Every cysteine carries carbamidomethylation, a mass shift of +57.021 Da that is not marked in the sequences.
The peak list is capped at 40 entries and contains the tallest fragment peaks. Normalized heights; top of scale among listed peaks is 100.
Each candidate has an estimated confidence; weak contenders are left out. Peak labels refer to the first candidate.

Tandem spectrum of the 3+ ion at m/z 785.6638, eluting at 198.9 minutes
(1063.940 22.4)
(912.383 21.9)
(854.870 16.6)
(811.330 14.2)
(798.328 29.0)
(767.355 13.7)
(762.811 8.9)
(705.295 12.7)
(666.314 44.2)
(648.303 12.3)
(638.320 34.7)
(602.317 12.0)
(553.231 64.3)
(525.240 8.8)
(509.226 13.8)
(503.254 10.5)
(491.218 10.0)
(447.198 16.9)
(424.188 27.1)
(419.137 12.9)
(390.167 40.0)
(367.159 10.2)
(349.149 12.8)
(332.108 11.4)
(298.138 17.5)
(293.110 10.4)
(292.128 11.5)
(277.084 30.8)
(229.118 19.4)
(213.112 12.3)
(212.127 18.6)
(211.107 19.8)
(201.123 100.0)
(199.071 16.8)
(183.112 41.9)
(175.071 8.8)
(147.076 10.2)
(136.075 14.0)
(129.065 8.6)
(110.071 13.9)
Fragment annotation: y3 (447.198) | y6 (811.330) | y11^2+ (705.295) | y12^2+ (762.811) | y13^2+ (798.328) | y14^2+ (854.870) | y15^2+ (912.383) | y18^2+ (1063.940) | b2 (229.118) | y2-18 (292.128) | y2-17 (293.110) | b2-18 (211.107) | b3-18 (298.138) | a2 (201.123) | int. SS-28 (147.076) | int. SS (175.071) | int. SED (332.108) | int. SSED (419.137) | imm. H (110.071) | imm. Y (136.075)
Likeliest peptide: EVSSEDIADM[Oxidation]HSNLSNYHQY - 90%
Mods: oxidation on M10
Formula: C98H143N27O39S
Error: -2.6 ppm
Intensity explained: 47%
Bonds covered: 8 of 19
Residues whose order the peaks leave open: E1-V2, S3-E5, M10-L14, S15-Y17, H18-Y20

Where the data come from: The sample was prepared from Homo sapiens. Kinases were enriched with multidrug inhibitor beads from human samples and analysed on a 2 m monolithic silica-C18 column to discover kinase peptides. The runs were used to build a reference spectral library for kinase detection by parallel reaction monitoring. Sample conditions: extract: multidrug inhibitor bead kinase enrichment; method: 2 m monolithic silica-C18 column, Q Exactive. Fragmentation method: HCD.